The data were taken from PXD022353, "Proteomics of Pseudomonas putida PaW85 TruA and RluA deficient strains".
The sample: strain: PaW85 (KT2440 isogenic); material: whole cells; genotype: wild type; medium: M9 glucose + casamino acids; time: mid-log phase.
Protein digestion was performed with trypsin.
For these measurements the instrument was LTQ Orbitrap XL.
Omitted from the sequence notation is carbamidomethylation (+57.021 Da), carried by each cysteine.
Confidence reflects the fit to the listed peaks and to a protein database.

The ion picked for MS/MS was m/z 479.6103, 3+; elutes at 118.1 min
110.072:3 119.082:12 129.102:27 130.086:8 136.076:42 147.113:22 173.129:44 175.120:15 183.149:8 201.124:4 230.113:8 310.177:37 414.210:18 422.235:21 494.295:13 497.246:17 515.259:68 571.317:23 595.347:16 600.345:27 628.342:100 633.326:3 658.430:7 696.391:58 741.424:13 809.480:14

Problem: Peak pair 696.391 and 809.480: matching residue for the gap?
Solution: Difference 113.089, in line with leucine or isoleucine (L/I) (residue mass 113.084).

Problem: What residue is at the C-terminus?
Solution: Lysine, written K.

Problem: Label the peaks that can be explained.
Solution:
| m/z | ion |
|---|---|
| 147.113 | y(1) |
| 310.177 | y(2) |
| 494.295 | y(4) |
| 595.347 | y(5) |
| 696.391 | y(6) |
| 809.480 | y(7) |
| 414.210 | b(3) |
| 515.259 | b(4) |
| 628.342 | b(5) |
| 741.424 | b(6) |
| 129.102 | y(1)-H2O |
| 130.086 | y(1)-NH3 |
| 497.246 | b(4)-H2O |
| 600.345 | a(5) |
| 136.076 | imm(Y) |

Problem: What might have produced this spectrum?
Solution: RQETLLTTAIYK [0.99]